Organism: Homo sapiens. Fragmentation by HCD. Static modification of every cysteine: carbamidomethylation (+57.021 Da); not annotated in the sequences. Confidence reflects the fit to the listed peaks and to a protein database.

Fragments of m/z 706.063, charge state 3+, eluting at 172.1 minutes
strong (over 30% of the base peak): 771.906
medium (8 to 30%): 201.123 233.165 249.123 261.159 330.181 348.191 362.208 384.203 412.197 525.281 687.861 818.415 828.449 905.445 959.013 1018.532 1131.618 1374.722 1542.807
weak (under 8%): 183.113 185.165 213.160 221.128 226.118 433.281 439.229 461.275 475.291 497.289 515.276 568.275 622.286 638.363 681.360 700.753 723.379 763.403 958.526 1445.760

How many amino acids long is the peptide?
The peptide has 18 residues.

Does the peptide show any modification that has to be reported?
No reportable modification.

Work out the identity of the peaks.
439.229 = y3 | 568.275 = y4 | 681.360 = y5 | 818.415 = y6 | 905.445 = y7 | 1018.532 = y8 | 1131.618 = y9 | 1374.722 = y11 | 687.861 = y11²⁺ | 1445.760 = y12 | 723.379 = y12²⁺ | 1542.807 = y13 | 771.906 = y13²⁺ | 828.449 = y14²⁺ | 958.526 = y16²⁺ | 201.123 = b2 | 348.191 = b3 | 461.275 = b4 | 763.403 = y13-NH3²⁺ | 183.113 = b2-H2O | 330.181 = b3-H2O | 433.281 = a4 | 221.128 = int TF-CO | 226.118 = int PAG | 233.165 = int FL-CO | 249.123 = int TF | 261.159 = int FL | 362.208 = int TFL | 412.197 = int PAGW | 475.291 = int TFLL | 525.281 = int PAGWI | 638.363 = int PAGWIL

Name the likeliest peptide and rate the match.
VTFLLPAGWILSHLETYR - 0.99